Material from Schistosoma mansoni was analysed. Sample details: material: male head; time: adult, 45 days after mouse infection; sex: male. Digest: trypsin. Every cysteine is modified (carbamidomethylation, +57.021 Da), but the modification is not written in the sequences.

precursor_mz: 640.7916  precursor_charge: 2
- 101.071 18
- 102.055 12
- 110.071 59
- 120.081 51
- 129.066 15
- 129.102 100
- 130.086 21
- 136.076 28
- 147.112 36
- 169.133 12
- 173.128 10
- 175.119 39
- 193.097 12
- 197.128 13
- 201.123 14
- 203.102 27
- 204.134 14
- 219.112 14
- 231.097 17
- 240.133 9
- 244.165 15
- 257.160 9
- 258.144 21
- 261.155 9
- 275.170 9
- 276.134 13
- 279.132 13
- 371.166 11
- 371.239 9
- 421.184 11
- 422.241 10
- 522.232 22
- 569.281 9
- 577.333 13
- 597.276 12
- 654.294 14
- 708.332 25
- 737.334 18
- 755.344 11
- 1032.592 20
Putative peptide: TENDISVTCGGK
Confidence: very high
Share of listed intensity explained: 37%; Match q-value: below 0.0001; Observed mass: 1279.569 Da
Peaks accounted for: 147.112 (y1), 204.134 (y2), 261.155 (y3), 421.184 (y4), 522.232 (y5), 708.332 (y7), 231.097 (b2), 129.102 (y1-H2O), 130.086 (y1-NH3), 203.102 (a2), 102.055 (immonium E)